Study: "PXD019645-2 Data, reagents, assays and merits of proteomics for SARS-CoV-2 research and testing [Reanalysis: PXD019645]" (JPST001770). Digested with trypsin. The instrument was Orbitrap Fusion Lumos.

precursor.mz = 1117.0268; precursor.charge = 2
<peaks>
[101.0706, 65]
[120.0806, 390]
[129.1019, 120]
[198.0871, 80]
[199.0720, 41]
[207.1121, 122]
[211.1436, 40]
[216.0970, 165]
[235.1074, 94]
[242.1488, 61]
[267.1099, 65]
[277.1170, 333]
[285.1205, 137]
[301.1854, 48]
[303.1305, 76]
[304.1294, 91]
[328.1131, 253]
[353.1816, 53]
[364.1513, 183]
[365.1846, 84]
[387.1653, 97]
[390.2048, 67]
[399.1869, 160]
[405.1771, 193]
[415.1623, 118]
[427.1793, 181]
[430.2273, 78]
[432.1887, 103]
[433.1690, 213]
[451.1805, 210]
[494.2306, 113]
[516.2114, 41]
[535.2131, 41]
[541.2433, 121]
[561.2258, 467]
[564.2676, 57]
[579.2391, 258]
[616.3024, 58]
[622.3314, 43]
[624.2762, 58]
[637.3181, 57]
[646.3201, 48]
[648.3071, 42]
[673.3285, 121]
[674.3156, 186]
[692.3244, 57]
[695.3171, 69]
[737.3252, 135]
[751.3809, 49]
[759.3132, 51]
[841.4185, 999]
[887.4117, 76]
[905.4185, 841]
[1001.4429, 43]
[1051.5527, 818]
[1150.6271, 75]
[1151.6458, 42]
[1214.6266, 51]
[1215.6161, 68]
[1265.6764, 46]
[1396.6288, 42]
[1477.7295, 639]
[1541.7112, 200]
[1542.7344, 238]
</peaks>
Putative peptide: QSSFEIPDDVPLPAGWEM[+15.9949]AK
Conf.: highly likely, 90%
Lower-ranked matches: none
Chemical formula: C100H149N23O33S
Calculated mass: 2232.0409 Da
Precursor error: -0.8 ppm
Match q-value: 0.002
Stretches of unproven order: Q1-S2, F4-E5, P7-D9, V10-L12, P13-A14, G15-W16, M18-K20
Fragment ions:
- a1, 101.0706
- immonium F, 120.0806
- y1-18, 129.1019
- b2-18, 198.0871
- b2-17, 199.0720
- b2, 216.0970
- b3-18, 285.1205
- y3-64, 301.1854
- b3, 303.1305
- internal PDD, 328.1131
- internal SFE, 364.1513
- y3, 365.1846
- internal FEI, 390.2048
- internal PDDV, 427.1793
- y4-64, 430.2273
- b4-18, 432.1887
- b4-17, 433.1690
- internal SSFE, 451.1805
- y4, 494.2306
- internal PAGWE, 541.2433
- b5-18, 561.2258
- b5, 579.2391
- internal PLPAGW, 622.3314
- internal PDDVPL, 637.3181
- y6-64, 673.3285
- b6-18, 674.3156
- b6, 692.3244
- y6, 737.3252
- y8-64, 841.4185
- y8-18, 887.4117
- y8, 905.4185
- y10-64, 1051.5527
- y11-64, 1150.6271
- y11, 1214.6266
- y14-64, 1477.7295
- y14, 1541.7112